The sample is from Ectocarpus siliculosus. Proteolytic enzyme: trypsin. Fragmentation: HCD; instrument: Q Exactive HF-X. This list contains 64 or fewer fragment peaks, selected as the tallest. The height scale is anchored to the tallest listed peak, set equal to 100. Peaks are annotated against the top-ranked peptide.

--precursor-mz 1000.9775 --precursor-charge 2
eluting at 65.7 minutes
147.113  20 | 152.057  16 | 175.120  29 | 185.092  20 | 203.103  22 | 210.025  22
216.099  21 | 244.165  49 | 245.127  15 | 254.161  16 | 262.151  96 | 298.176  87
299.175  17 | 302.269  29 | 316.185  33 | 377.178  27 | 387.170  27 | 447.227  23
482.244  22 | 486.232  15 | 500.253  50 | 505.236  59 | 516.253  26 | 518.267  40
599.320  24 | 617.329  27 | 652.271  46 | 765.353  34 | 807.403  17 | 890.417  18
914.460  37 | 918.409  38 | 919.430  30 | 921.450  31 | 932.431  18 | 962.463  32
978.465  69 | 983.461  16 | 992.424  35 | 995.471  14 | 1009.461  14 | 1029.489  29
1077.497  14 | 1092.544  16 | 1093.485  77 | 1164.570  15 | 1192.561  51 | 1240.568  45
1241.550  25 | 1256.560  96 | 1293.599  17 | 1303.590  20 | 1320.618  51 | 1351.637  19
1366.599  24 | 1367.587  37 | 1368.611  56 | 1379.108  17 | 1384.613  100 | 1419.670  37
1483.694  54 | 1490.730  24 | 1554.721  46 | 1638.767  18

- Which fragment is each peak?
  175.120 [y1], 262.151 [y2], 377.178 [y3], 505.236 [y5], 652.271 [y6], 765.353 [y7], 921.450 [y9], 978.465 [y10], 1093.485 [y11], 1256.560 [y12], 1384.613 [y13], 1483.694 [y14], 1554.721 [y15], 203.103 [b2], 316.185 [b3], 447.227 [b4], 518.267 [b5], 617.329 [b6], 245.127 [y2-NH3], 1029.489 [y11-CH4SO], 1192.561 [y12-CH4SO], 1320.618 [y13-CH4SO], 1366.599 [y13-H2O], 1367.587 [y13-NH3], 1490.730 [y15-CH4SO], 185.092 [b2-H2O], 298.176 [b3-H2O], 500.253 [b5-H2O], 599.320 [b6-H2O]

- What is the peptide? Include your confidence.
  TTIMAVQYDGGVIM[Oxidation]GADSR 0.99